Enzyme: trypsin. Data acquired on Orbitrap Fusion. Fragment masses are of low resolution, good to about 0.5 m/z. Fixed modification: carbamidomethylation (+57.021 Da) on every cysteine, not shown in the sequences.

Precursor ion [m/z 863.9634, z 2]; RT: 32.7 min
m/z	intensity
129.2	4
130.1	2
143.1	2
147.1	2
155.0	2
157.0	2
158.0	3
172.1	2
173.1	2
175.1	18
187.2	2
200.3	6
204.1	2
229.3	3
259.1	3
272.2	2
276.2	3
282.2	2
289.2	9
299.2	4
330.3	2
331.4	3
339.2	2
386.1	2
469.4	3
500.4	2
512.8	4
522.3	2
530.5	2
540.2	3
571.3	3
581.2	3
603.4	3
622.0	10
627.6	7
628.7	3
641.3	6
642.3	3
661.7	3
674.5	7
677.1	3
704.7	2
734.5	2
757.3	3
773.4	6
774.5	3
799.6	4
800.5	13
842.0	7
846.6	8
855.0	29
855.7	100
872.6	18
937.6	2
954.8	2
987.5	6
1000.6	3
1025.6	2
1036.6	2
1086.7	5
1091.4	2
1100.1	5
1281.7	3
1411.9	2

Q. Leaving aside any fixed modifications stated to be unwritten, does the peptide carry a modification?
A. The answer is no.

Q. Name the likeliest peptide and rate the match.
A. QAVGERVDVVGGNVATR
Confidence in the match: 0.99

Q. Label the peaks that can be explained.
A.
- 855.0: parent-H2O++
- 175.1: y1
- 872.6: y9
- 622.0: y12++
- 674.5: y7
- 641.3: b6
- 773.4: y8
- 200.3: b2
- 987.5: y10
- 1086.7: y11
- 299.2: b3
- 1281.7: b13
- 642.3: b6 isotope
- 259.1: y2-NH3
- 276.2: y2
- 158.0: y1-NH3
- 774.5: y8 isotope
- 330.3: y3-NH3
- 339.2: b4-NH3
- 282.2: b3-NH3
- 1411.9: y14-NH3
- 937.6: b9-NH3
- 172.1: a2
- 1036.6: b10-NH3

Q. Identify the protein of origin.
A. Inosine-5'-monophosphate dehydrogenase (guaB, I7G4D6), residues 336 to 352.

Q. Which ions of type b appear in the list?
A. b2, b3, b6 and b13.

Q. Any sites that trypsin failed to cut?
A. 1; cleavage was missed after R6.